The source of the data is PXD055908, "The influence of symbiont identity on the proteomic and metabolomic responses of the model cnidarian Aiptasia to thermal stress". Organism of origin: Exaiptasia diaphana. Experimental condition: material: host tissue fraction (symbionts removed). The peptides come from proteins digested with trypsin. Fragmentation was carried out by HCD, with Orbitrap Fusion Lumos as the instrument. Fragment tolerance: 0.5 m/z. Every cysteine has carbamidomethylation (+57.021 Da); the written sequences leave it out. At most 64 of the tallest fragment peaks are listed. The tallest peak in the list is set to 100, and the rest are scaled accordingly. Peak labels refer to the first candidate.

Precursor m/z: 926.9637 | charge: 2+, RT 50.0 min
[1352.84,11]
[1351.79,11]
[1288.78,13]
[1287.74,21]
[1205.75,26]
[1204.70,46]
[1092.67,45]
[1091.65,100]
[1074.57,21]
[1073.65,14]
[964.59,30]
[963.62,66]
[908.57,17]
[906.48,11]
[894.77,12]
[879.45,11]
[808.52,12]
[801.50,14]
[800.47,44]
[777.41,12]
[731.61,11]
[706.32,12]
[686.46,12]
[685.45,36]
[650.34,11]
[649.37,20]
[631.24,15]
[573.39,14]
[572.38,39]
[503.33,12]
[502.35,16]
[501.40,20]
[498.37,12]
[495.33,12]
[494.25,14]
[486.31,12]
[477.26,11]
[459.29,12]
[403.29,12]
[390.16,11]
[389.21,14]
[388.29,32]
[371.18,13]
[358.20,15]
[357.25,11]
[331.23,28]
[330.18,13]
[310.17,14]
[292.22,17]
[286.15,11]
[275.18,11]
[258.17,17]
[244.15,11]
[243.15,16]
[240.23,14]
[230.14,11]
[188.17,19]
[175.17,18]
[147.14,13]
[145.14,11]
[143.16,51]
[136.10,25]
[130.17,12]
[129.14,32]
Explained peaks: 136.10 -> imm(Y); 145.14 -> a2; 175.17 -> y1; 331.23 -> y3; 388.29 -> y4; 501.40 -> y5; 572.38 -> y6; 573.39 -> y6 13C; 631.24 -> b7-H2O; 649.37 -> b7; 650.34 -> b7 13C; 685.45 -> y7; 686.46 -> y7 13C; 800.47 -> y8; 801.50 -> y8 13C; 963.62 -> y9; 964.59 -> y9 13C; 1073.65 -> y10-H2O; 1074.57 -> y10-NH3; 1091.65 -> y10; 1092.67 -> y10 13C; 1204.70 -> y11; 1205.75 -> y11 13C; 1351.79 -> y12; 1352.84 -> y12 13C
Likeliest peptide: TASGGQM[+15.9949]IQYDIALGGVR
Confidence: confident, 99%
Other contenders: none in contention
Mods: oxidation on M7; Error: -1.1 ppm; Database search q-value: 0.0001; Protein match: DOMON domain-containing protein (A0A913XCP0); Observed mass: 1851.913 Da; Order not fixed by the main ion series: T1-Q6, G16-V17